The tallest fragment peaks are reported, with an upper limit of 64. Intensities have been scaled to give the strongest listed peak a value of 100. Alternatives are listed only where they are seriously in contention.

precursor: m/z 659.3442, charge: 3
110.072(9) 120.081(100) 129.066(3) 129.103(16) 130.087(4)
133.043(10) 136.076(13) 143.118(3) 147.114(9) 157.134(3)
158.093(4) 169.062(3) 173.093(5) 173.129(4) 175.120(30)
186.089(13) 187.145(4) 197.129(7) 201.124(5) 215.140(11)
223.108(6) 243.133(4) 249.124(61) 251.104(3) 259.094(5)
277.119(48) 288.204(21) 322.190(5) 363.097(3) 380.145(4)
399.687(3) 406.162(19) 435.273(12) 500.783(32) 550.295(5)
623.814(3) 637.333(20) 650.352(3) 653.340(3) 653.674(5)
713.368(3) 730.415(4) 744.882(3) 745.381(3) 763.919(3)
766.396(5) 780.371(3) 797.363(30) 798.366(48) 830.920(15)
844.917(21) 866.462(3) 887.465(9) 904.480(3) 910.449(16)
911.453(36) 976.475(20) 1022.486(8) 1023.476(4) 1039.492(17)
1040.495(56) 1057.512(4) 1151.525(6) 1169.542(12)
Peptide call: GQLEALQVDGGRLEAELR with a sodium ion in place of a proton (+21.982 Da) (unlocalised)
Posterior probability: 0.40
Could also be: something unlisted - 0.60
Observed mass: 1975.011 Da
Assignments: 158.093 = a2+; 169.062 = b2-NH3+; 175.120 = y1+; 186.089 = b2+; 288.204 = y2+; 500.783 = y9++; 623.814 = b12++; 653.340 = precursor-H2O+++; 653.674 = precursor-NH3+++; 730.415 = y6+; 744.882 = b14++; 745.381 = b14++ isotope; 763.919 = y14++; 830.920 = y15-NH3++; 844.917 = b16++; 887.465 = y16-NH3++; 976.475 = b9+

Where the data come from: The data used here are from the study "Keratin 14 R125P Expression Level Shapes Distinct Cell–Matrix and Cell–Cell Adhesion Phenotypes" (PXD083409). Organism(s): Homo sapiens. Conditions of this sample: material: integrin adhesion complexes from keratinocytes; time: 72 h culture; extract: DTBP-crosslinked integrin adhesion complex isolation, in-gel trypsin digestion. The proteins were cleaved with trypsin. Tandem mass spectra were obtained on Q Exactive HF.